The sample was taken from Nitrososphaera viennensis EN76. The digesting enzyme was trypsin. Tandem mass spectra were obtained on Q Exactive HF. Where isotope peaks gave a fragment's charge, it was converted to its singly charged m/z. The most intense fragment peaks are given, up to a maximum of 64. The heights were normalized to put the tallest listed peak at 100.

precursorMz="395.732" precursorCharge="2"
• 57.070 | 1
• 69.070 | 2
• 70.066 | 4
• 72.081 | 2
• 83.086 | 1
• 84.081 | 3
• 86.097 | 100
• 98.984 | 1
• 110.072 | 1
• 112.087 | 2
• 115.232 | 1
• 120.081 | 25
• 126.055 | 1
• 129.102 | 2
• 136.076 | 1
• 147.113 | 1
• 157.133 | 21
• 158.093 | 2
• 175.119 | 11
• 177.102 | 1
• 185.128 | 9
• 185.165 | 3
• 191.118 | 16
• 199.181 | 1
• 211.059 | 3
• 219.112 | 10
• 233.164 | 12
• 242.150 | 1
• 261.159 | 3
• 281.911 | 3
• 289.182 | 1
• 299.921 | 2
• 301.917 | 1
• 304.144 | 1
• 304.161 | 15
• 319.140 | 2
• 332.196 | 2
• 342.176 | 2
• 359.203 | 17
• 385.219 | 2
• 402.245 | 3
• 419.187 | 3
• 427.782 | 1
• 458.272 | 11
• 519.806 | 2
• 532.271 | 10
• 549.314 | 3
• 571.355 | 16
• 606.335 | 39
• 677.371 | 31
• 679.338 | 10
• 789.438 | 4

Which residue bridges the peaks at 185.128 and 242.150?
Gap: 57.022 | Match: glycine (G) | Residue mass: 57.021

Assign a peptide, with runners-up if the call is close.
LAGFNLR (confidence 99%)

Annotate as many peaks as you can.
175.119,y1
402.245,y3
549.314,y4
606.335,y5
677.371,y6
185.128,b2
242.150,b3
158.093,y1-NH3
385.219,y3-NH3
157.133,a2
319.140,int. GFN
86.097,Imm-L/I
112.087,Imm-R-NH3
120.081,Imm-F

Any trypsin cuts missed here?
Zero missed sites.